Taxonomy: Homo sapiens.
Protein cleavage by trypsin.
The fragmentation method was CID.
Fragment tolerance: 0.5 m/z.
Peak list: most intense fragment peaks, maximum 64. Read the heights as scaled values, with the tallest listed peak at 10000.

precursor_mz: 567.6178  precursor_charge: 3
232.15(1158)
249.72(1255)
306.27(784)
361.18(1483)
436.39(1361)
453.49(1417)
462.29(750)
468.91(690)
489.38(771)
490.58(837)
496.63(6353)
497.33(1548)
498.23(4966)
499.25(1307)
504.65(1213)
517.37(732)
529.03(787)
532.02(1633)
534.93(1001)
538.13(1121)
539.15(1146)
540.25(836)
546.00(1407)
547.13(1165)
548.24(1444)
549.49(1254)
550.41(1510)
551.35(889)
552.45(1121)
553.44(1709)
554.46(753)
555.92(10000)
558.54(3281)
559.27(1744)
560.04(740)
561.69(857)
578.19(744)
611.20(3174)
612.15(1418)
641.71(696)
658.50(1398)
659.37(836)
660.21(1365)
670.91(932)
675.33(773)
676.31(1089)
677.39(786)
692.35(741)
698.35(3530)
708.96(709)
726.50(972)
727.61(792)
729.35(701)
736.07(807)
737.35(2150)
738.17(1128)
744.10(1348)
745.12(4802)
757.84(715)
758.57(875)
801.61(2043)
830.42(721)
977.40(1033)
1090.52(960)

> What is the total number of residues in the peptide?
A total of 14 residues.

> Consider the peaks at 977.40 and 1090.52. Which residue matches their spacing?
The gap amounts to 113.12; the matching residue is leucine or isoleucine (L/I) at residue mass 113.08.

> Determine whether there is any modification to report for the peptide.
No reportable modification.

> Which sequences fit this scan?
{"VDENRSEFLLHEGR": "confident"}

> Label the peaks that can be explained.
y2 232.15; y4^2 249.72; y5^2 306.27; y3 361.18; y7^2 436.39; y11^3 453.49; b8^2 489.38; y12^3 496.63; y4 498.23; y4+i 499.25; y13^3 534.93; b9^2 546.00; p-H2O^3 561.69; y5 611.20; y5+i 612.15; b12-H2O^2 726.50; y12^2 744.10; y13^2 801.61; b7 830.42; b8 977.40; b9 1090.52

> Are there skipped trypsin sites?
missed=1; after R5.

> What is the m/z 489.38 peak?
That's b8^2 at m/z 489.38, in other words the first 8 residues (VDENRSEF), charge 2+.